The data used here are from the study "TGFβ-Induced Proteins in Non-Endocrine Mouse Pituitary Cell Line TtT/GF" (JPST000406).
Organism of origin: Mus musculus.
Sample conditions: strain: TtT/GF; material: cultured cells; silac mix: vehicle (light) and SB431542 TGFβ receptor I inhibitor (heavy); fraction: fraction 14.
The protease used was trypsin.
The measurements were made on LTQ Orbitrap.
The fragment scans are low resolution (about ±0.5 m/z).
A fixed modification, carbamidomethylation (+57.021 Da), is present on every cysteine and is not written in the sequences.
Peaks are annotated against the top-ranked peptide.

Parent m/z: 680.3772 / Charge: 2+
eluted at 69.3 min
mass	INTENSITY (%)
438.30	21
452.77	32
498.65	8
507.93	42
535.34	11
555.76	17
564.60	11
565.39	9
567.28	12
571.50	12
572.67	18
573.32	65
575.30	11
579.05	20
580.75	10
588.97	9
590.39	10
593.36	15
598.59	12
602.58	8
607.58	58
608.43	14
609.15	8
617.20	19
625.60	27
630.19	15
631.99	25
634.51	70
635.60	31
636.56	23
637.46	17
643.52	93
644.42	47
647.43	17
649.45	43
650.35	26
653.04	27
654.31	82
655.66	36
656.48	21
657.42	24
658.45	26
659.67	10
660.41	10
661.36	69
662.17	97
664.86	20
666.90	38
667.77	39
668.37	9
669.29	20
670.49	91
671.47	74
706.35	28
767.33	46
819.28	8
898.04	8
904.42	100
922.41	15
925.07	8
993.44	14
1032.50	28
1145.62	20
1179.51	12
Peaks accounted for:
567.28  y4
654.31  y5 +S
767.33  y6 +L
904.42  y7 +H
452.77  y7^2+
1032.50  y8 +Q
1145.62  y9 +L
573.32  y9^2+
593.36  b5
706.35  b6 +L
922.41  b8 +SE
993.44  b9 +A
1179.51  b10 +W
575.30  b5-H2O
438.30  y3 or b4-H2O
Assignment: TILQHLSEAWR[Label:13C(6)]
P(correct): 99%
Elemental formula: C55[13C]6H96N18O17
Monoisotopic mass: 1358.7402 Da
Share of listed intensity explained: 27%
Protein's organism: Mus musculus
Measured neutral mass: 1358.740 Da